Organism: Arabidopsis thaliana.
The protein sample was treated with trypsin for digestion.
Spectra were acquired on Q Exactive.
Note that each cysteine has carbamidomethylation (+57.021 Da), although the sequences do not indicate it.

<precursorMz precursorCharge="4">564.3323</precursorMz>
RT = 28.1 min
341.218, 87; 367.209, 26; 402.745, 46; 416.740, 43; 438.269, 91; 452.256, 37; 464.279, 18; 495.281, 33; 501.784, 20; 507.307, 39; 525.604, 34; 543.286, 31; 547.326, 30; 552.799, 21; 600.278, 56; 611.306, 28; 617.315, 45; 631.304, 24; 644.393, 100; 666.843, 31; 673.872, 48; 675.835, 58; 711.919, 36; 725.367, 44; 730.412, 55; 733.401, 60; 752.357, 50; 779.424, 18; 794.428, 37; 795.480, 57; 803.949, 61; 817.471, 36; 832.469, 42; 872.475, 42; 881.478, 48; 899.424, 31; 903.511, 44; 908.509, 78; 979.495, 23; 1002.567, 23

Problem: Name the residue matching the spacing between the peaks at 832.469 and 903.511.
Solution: Gap 71.042: alanine (A), residue mass 71.037.

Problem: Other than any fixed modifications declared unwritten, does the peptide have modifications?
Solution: No, there is none to report.

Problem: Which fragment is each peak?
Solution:
y3 341.218
y4 438.269
y7 795.480
y13 2+ 711.919
b5 507.307
b7 733.401
b7 2+ 367.209
b8 832.469
b8 2+ 416.740
b9 903.511
b9 2+ 452.256
b10 1002.567
b10 2+ 501.784
b13 2+ 673.872
b14 2+ 730.412
b15 2+ 803.949
y15-NH3 2+ 817.471
int PEVAVD 611.306

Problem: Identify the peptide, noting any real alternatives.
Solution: AKVHAPEVAVDTKIFLPPPPK
Reliability: 99%
Other possibilities: none in contention

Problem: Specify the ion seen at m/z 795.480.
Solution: At m/z 795.480 the ion is y7, which denotes the last 7 residues (FLPPPPK), charge 1+.

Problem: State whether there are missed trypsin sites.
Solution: The missed-cleavage count is 2, with no cut after K2 and K13.

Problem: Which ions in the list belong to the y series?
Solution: y3, y4, y7 and y13.

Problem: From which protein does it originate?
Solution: V-type proton ATPase subunit E1 (VHA-E1, Q39258), residues 157 to 177; it is shared, with other genes numbering 1.